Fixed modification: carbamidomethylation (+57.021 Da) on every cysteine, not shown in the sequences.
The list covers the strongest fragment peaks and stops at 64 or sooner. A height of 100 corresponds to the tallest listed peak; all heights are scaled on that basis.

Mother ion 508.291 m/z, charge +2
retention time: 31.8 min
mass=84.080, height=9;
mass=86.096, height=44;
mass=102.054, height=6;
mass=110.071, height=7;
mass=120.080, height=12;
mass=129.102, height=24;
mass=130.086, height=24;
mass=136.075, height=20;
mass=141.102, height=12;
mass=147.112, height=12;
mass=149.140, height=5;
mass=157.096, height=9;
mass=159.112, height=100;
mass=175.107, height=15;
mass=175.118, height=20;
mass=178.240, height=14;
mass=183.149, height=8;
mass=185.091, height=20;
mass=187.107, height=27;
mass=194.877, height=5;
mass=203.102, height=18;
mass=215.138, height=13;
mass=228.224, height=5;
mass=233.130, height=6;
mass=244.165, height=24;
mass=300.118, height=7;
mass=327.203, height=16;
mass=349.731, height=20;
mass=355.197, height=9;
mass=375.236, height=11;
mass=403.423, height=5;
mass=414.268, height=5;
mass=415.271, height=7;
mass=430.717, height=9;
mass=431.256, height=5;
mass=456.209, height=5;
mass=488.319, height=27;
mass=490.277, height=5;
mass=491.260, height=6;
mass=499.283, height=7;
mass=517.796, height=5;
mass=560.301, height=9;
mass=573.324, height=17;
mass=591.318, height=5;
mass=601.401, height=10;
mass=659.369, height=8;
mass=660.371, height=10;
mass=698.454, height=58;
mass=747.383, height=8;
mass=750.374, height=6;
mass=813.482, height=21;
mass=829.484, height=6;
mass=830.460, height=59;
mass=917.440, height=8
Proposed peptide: TTDPILVTR
Conf.: 0.99
Lower-ranked matches: none found
Elemental formula: C44H78N12O15; Monoisotopic mass: 1014.5710 Da; Matched intensity: 33%; Bonds covered: 6 of 8; Observed mass: 1014.567 Da
Peak identities: 175.118 -> y1 +R, 375.236 -> y3 +VT, 488.319 -> y4 +L, 601.401 -> y5 +I, 698.454 -> y6 +P, 349.731 -> y6²⁺, 813.482 -> y7 +D, 203.102 -> b2 +TT, 185.091 -> b2-H2O, 300.118 -> b3-H2O, 175.107 -> a2, 499.283 -> prec-H2O²⁺, 86.096 -> imm L/I

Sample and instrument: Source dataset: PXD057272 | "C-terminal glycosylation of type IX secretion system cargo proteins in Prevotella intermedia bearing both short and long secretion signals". The biological source of the sample is Prevotella intermedia ATCC 25611 = DSM 20706. Sample details: strain: ATCC 25611; medium: brain-heart infusion and tryptic soy broth with hemin, vitamin K and cysteine; time: 24 h growth. Proteins were subjected to digestion with trypsin. Peptides were fragmented with HCD and the spectra were recorded on Orbitrap Fusion Lumos.